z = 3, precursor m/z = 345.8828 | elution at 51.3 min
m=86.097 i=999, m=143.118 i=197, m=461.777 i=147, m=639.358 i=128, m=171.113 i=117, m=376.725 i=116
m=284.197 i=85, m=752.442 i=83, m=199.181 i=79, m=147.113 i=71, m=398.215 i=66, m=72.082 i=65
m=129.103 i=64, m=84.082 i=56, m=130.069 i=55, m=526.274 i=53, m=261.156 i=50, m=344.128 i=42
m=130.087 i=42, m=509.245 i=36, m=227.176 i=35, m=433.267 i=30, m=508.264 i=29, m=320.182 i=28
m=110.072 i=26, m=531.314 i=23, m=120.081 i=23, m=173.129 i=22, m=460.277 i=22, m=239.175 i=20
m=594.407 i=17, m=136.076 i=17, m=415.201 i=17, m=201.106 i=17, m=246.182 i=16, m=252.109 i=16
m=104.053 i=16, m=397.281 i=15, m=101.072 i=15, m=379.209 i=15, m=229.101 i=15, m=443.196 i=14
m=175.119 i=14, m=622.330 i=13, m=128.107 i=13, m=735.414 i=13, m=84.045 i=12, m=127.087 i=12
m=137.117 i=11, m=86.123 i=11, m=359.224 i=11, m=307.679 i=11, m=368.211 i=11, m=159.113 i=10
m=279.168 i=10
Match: LGLLLQHNK (99%)
PTMs: none | Elemental formula: C47H82N14O12 | Mass error: +2.8 ppm | Bonds covered: 8 of 8 | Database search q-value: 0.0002 | Source protein: Importin subunit alpha (Pen, P52295) | Protein positions: 329-337 | Species: Drosophila melanogaster | Neutral mass: 1034.627 Da
Peak labels: 147.113 [y(1)]; 261.156 [y(2)]; 398.215 [y(3)]; 526.274 [y(4)]; 639.358 [y(5)]; 320.182 [y(5)^2+]; 752.442 [y(6)]; 376.725 [y(6)^2+]; 433.267 [y(7)^2+]; 461.777 [y(8)^2+]; 171.113 [b(2)]; 284.197 [b(3)]; 397.281 [b(4)]; 129.103 [y(1)-H2O]; 130.087 [y(1)-NH3]; 508.264 [y(4)-H2O]; 509.245 [y(4)-NH3]; 622.330 [y(5)-NH3]; 735.414 [y(6)-NH3]; 368.211 [y(6)-NH3^2+]; 143.118 [a(2)]; 199.181 [int. LL-CO]; 227.176 [int. LL]; 252.109 [int. HN]; 379.209 [int. LQH]; 84.045 [Q-NH3 immonium]; 84.082 [K-NH3 immonium]; 86.097 [L/I immonium]; 101.072 [Q immonium]; 110.072 [H immonium]

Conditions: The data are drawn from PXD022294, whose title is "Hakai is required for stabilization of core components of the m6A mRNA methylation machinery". The sample was obtained from Drosophila melanogaster. Cleaved with trypsin. Mass spectrometer: Q Exactive Plus. Fragmentation method: HCD.